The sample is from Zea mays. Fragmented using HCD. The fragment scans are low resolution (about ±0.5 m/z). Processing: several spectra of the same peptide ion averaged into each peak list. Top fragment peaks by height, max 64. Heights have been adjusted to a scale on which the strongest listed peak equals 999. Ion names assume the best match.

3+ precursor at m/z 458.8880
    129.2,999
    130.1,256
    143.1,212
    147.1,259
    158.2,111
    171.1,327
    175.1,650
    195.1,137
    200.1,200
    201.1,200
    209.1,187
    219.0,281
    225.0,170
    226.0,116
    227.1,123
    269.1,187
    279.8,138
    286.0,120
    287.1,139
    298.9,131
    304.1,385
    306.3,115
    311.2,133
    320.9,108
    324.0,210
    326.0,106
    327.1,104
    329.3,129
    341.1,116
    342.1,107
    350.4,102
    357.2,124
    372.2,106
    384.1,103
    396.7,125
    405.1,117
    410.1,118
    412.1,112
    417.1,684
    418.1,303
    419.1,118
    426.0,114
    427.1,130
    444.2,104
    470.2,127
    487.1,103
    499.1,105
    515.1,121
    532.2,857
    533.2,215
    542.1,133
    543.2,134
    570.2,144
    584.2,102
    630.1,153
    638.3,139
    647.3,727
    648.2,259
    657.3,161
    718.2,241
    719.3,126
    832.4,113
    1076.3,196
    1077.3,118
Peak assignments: 175.1 [y1] | 304.1 [y2] | 417.1 [y3] | 209.1 [y3 2+] | 532.2 [y4] | 647.3 [y5] | 324.0 [y5 2+] | 718.2 [y6] | 832.4 [y7] | 1076.3 [y9] | 638.3 [y11 2+] | 171.1 [b2] | 543.2 [b5] | 657.3 [b6] | 329.3 [b6 2+] | 286.0 [y2-H2O] | 287.1 [y2-NH3] | 410.1 [b4-H2O] | 143.1 [a2] | 533.2 [y4 isotope] | 648.2 [y5 isotope] | 719.3 [y6 isotope] | 1077.3 [y9 isotope]
Best candidate: VAKEDNADDIER
Match confidence: near certain
Modifications: none
Molecular formula: C55H91N17O24
Calculated mass: 1373.6423 Da
Share of listed intensity explained: 49%
Cleavages seen: 10 of 11
Organism: Zea mays
Order taken from the database: E4-D5